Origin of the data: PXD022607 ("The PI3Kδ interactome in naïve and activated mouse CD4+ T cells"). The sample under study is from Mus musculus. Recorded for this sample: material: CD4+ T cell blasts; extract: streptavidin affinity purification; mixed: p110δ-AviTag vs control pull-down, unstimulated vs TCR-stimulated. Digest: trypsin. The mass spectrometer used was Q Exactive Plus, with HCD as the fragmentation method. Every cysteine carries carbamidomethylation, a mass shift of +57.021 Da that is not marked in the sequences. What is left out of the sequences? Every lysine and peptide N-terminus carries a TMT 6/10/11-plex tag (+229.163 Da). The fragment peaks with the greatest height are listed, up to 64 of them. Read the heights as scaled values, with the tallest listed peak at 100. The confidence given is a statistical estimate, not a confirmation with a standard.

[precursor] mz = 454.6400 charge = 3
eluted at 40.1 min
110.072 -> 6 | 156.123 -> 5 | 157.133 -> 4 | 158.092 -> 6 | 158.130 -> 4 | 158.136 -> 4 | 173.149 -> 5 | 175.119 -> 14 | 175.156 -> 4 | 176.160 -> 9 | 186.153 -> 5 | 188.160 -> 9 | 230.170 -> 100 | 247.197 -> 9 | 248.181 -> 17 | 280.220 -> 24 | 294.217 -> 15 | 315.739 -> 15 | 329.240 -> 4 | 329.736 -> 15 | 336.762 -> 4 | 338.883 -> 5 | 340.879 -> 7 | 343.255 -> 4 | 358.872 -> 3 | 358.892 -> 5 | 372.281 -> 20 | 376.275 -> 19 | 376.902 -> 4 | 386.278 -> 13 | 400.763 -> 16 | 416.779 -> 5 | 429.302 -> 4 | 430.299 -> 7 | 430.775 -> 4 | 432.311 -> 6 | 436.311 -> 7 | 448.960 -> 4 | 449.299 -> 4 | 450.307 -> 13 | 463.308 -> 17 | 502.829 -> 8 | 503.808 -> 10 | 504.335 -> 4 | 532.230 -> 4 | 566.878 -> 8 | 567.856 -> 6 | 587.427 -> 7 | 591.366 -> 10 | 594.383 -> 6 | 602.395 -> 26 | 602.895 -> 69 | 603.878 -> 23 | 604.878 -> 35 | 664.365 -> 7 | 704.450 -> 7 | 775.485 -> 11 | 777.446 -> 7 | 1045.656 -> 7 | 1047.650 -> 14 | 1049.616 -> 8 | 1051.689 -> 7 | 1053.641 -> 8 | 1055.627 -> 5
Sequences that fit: {"KAGALSK": "90%"}
PTMs: only the fixed ones; Molecular formula: C53[13C]12H115N12[15N]3O15; Calculated monoisotopic mass: 1360.9011 Da; Mass error: -2.1 ppm; Share of listed intensity explained: 27%; Cleavages seen: 4 of 6; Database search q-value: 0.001; Protein match: Torsin-3A (Tor3a, Q9ER38); Location: 42-48; Observed mass: 1360.898 Da; Order not fixed by the main ion series: G3-L5
Fragment matches: 230.170 intact tag, 294.217 b1 2+, 329.736 b2 2+, 376.275 y1, 450.307 b5 2+, 463.308 y2, 587.427 b1, 704.450 y5, 775.485 y6